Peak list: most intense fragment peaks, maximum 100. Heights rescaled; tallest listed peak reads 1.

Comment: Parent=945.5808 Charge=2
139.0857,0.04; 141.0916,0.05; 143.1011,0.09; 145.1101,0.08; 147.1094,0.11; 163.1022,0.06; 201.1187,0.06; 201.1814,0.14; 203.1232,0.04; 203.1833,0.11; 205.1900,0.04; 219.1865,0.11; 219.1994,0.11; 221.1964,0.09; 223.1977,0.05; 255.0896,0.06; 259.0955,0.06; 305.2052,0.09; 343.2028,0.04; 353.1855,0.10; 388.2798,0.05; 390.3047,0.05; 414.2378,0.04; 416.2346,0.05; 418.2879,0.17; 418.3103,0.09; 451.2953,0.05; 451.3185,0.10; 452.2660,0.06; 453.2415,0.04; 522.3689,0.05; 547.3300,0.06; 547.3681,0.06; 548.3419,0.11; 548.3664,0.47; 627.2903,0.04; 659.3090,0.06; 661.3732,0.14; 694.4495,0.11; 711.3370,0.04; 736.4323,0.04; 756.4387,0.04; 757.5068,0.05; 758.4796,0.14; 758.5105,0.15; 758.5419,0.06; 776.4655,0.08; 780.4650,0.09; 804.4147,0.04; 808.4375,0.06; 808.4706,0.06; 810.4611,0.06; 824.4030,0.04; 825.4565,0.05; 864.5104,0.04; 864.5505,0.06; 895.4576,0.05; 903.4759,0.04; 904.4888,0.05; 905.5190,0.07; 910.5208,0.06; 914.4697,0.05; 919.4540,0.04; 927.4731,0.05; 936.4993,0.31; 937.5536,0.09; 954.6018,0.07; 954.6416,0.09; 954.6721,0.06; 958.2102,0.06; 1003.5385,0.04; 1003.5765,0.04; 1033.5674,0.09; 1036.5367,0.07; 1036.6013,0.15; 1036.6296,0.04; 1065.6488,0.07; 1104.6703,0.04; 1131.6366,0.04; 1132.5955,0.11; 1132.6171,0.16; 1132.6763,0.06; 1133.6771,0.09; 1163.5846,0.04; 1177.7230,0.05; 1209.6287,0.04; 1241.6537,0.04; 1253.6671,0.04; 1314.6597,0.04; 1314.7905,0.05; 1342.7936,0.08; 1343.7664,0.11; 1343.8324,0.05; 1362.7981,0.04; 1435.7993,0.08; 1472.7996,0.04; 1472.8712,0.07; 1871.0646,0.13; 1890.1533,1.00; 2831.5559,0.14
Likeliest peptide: (itraq8)-IENFQPVPLPK(itraq8) (almost certain)
PTMs: an iTRAQ 8-plex tag on the N-terminus and an iTRAQ 8-plex tag on K11; Calculated monoisotopic mass: 1889.1236 Da; Mass error: +12.4 ppm; Explained intensity: 25%; Backbone bonds with an ion: 9 of 10; Measured neutral mass: 1889.147 Da; Residues whose order the peaks leave open: P8-L9
Ions assigned: y1 = 451.3185 | y2 = 548.3664 | y4 = 758.5105 | y6 = 954.6416 | y9 = 1343.7664 | b1 = 418.2879 | b2 = 547.3300 | b3 = 661.3732 | b4 = 808.4375 | b5 = 936.4993 | b6 = 1033.5674 | b7 = 1132.6171 | b9 = 1342.7936 | y7-NH3 = 1065.6488 | a1 = 390.3047

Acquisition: The sample material stems from Arachis hypogaea. The enzyme used for digestion was trypsin. Instrument for these spectra: TripleTOF 5600.